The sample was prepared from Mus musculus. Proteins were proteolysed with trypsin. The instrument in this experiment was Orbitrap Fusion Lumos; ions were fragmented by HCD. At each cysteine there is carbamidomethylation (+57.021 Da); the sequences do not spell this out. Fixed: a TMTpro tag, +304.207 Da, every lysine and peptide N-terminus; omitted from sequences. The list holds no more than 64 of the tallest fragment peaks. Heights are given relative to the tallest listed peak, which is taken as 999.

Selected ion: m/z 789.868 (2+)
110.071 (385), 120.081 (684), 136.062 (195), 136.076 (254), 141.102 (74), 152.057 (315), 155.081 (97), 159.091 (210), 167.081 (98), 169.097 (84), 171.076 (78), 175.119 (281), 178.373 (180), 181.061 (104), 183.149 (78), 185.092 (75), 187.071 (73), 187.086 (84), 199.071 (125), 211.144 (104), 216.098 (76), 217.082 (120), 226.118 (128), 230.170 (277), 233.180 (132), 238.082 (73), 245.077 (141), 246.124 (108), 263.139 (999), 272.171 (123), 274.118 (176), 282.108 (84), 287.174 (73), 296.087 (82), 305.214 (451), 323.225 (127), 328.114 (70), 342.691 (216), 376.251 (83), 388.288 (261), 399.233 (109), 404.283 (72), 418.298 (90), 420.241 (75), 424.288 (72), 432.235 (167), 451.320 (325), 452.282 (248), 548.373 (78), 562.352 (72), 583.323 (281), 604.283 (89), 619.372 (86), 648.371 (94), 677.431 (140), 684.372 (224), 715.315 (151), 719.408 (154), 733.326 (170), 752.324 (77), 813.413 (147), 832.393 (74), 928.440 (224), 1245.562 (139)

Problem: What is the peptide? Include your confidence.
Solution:
1. FMTEDTTDAPF (99%)

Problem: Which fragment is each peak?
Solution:
- 120.081: imm F
- 263.139: y2
- 305.214: intact tag
- 424.288: a1
- 452.282: b1
- 583.323: b2
- 684.372: b3
- 813.413: b4
- 928.440: b5
- 1245.562: b8

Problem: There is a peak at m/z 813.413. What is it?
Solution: m/z 813.413 is b4: the first 4 residues (FMTE), charge 1+.